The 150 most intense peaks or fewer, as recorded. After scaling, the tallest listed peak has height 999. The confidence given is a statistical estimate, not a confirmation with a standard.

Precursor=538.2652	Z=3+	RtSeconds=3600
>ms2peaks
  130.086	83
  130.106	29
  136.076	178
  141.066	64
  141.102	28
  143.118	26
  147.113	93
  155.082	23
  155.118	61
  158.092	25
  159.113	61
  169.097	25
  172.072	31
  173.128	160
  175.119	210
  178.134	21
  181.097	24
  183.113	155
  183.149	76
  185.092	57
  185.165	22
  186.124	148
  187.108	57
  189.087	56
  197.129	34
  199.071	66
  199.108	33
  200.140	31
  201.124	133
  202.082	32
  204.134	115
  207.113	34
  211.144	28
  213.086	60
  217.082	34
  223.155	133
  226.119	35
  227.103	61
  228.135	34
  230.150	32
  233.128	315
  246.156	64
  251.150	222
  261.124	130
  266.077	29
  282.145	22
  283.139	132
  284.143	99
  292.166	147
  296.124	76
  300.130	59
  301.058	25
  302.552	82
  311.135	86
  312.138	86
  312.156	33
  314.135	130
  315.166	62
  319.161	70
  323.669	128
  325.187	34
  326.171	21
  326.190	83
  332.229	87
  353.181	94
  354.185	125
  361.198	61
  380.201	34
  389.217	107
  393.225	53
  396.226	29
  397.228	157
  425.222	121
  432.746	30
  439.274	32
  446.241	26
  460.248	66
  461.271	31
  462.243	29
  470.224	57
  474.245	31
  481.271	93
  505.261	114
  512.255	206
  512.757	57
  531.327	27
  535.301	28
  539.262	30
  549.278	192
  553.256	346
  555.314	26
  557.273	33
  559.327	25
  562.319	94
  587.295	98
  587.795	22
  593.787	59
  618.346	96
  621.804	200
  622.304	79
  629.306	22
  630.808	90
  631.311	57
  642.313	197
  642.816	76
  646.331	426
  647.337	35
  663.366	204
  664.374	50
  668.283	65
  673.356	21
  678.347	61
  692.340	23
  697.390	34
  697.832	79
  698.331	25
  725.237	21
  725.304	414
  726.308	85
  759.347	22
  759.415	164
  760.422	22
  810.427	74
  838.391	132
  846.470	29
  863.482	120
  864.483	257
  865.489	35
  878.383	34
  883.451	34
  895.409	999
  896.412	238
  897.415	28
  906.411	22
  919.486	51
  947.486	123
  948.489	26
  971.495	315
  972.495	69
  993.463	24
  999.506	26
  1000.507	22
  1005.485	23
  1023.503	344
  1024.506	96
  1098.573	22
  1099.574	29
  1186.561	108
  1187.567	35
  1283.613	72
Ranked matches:
1. LSEPYKGIGDC(cam)FAR (very strong, 99%)
Calculated monoisotopic mass: 1611.7715 Da; Backbone bonds with an ion: 12 of 13; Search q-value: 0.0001; Protein's organism: Cajanus cajan; Neutral mass: 1611.774 Da; Residues whose order the peaks leave open: L1-S2
Ion assignments: 136.076 imm(Y), 158.092 y1-NH3, 173.128 a2, 175.119 y1, 183.113 b2-H2O, 201.124 b2, 228.135 GIG internal, 246.156 y2, 296.124 SEP-H2O internal, 312.156 b3-H2O, 314.135 SEP internal, 389.217 PYK internal, 393.225 y3, 446.241 PYKG internal, 512.255 y9++, 512.757 y9++ iso1, 553.256 y4, 559.327 PYKGI internal, 593.787 y10++, 642.313 y11++, 642.816 y11++ iso1, 668.283 y5, 697.832 y12-H2O++, 698.331 y12-H2O++ iso1, 725.304 y6, 726.308 y6 iso1, 838.391 y7, 878.383 y8-NH3, 895.409 y8, 896.412 y8 iso1, 897.415 y8 iso2, 1005.485 y9-H2O, 1023.503 y9, 1024.506 y9 iso1, 1186.561 y10, 1187.567 y10 iso1, 1283.613 y11

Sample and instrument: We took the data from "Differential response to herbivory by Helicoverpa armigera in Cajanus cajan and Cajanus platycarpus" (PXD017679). This one is from Cajanus cajan. Recorded for this sample: material: leaf. Digested with trypsin. Which instrument? Q Exactive HF.